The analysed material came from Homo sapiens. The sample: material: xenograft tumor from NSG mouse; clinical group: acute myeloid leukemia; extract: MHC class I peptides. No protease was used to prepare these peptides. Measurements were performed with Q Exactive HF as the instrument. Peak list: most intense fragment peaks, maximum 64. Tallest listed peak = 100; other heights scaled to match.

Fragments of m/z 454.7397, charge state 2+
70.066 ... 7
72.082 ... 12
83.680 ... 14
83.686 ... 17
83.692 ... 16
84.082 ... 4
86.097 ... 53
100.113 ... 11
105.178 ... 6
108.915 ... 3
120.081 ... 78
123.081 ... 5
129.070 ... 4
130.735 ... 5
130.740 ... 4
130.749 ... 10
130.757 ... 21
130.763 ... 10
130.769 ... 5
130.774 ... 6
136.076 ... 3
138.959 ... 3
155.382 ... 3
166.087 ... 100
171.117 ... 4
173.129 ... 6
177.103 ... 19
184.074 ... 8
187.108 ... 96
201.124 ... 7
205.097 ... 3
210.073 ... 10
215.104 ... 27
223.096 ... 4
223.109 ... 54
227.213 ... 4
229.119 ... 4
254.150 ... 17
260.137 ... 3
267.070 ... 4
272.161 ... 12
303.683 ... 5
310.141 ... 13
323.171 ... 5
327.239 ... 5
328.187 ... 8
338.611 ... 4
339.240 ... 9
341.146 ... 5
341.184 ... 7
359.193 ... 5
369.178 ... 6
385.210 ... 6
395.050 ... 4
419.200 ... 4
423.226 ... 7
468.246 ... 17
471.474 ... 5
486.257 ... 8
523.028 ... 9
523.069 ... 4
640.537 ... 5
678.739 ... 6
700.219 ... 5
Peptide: DVIGTLSGF - almost certain
PTMs: none | Formula: C41H65N9O14 | Calculated mass: 907.4651 Da | Precursor error: -0.3 ppm | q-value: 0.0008
Annotated peaks:
* 166.087 = y1+
* 223.109 = y2+
* 310.141 = y3+
* 423.226 = y4+
* 215.104 = b2+
* 328.187 = b3+
* 385.210 = b4+
* 486.257 = b5+
* 205.097 = y2-H2O+
* 468.246 = b5-H2O+
* 187.108 = a2+
* 173.129 = int(LS-CO)
* 201.124 = int(LS)
* 254.150 = int(IGT-H2O)
* 272.161 = int(IGT)
* 359.193 = int(GTLS)
* 72.082 = V immonium
* 86.097 = L/I immonium
* 120.081 = F immonium